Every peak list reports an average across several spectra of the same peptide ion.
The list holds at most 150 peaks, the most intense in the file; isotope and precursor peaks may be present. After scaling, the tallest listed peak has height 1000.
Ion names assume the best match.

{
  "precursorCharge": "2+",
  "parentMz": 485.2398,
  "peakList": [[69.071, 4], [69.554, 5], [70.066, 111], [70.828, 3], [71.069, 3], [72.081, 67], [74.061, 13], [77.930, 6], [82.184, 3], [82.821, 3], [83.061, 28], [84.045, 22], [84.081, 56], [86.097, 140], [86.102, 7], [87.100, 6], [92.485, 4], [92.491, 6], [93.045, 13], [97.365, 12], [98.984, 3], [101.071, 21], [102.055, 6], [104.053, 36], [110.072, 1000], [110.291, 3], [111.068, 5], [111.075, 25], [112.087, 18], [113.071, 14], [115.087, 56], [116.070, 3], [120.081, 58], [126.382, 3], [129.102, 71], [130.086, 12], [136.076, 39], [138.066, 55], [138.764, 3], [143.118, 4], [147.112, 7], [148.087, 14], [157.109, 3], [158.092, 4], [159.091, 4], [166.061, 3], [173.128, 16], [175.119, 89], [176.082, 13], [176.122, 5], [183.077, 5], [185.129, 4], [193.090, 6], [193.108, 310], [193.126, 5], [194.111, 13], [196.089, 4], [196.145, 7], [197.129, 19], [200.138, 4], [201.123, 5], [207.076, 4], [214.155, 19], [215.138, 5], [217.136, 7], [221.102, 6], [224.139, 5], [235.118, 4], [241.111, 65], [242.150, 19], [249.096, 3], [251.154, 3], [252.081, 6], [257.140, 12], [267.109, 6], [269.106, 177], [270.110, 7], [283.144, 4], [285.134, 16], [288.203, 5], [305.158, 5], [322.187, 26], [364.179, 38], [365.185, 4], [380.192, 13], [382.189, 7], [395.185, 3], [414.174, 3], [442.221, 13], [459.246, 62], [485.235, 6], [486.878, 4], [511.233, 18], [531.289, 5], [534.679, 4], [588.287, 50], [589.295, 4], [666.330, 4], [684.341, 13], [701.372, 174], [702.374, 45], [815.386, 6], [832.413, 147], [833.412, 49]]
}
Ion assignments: 175.119 y1 +R; 322.187 y2 +F; 459.246 y3 +H; 588.287 y4 +E; 701.372 y5 +L; 832.413 y6 +M; 269.106 b2 +HM; 382.189 b3 +L; 511.233 b4 +E; 157.109 y1-H2O; 158.092 y1-NH3; 305.158 y2-NH3; 442.221 y3-NH3; 684.341 y5-NH3; 815.386 y6-NH3; 364.179 b3-H2O; 241.111 a2; 485.235 parent²⁺; 249.096 int(EH-H2O); 257.140 int(HF-CO); 267.109 int(EH); 285.134 int(HF); 380.192 int(LEH); 414.174 int(EHF); 84.045 immonium E-H2O; 86.097 immonium L/I; 102.055 immonium E; 104.053 immonium M; 110.072 immonium H; 112.087 immonium R-NH3; 120.081 immonium F; 87.100 immonium L/I M+1; 111.075 immonium H M+1; 176.122 y1 M+1; 270.110 b2 M+1; 365.185 b3-H2O M+1; 589.295 y4 M+1; 702.374 y5 M+1; 833.412 y6 M+1
Putative peptide: HMLEHFR
Estimated probability: 0.99
Not ruled out: nothing close
Elemental formula: C43H64N14O10S
Theoretical neutral mass: 968.4651 Da
Intensity explained: 67%
Stretches of unproven order: none

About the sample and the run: The specimen is from Escherichia coli. Fragmentation mode: HCD.